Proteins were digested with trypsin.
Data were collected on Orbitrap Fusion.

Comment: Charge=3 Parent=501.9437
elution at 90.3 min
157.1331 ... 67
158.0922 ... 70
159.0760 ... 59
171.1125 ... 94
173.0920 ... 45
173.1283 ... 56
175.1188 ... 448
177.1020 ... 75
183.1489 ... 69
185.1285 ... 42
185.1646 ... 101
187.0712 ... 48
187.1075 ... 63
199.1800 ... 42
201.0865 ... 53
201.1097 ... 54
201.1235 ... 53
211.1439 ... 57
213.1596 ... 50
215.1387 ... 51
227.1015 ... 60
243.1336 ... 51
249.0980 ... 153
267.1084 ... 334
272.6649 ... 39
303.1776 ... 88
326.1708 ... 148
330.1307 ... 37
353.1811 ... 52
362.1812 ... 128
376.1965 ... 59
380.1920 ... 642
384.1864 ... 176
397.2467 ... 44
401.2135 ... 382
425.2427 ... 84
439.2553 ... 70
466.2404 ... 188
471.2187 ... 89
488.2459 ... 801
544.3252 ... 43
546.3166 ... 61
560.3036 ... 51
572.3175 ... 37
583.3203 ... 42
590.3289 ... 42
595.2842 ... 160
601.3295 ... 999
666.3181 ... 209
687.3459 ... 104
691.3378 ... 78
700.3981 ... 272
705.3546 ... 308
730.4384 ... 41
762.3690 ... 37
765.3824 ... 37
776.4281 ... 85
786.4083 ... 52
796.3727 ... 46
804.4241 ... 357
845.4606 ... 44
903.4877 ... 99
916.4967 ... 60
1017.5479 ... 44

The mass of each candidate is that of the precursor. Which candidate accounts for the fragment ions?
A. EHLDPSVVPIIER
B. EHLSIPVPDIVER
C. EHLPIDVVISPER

C, sequence EHLPIDVVISPER.

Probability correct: 99%
Fragment matches:
158.0922  y1-NH3
173.1283  int. IS-CO
175.1188  y1
183.1489  int. LP-CO
185.1646  int. VI-CO
201.1097  y3^2
201.1235  int. IS
211.1439  int. LP
213.1596  int. VI
227.1015  int. PE
249.0980  b2-H2O
267.1084  b2
326.1708  int. PID
353.1811  b6^2
362.1812  b3-H2O
380.1920  b3
384.1864  y3-NH3
397.2467  int. VISP
401.2135  y3
439.2553  int. LPID
471.2187  y4-NH3
488.2459  y4
572.3175  b5-H2O
583.3203  y5-H2O
590.3289  b5
601.3295  y5
687.3459  b6-H2O
700.3981  y6
705.3546  b6
776.4281  a7
786.4083  b7-H2O
804.4241  b7
903.4877  b8
Likely also present: IEEALGEVAEYAGR [z=3] - b2 243.1336, y3 303.1776, y4 466.2404, y5 595.2842, y6 666.3181, y7 765.3824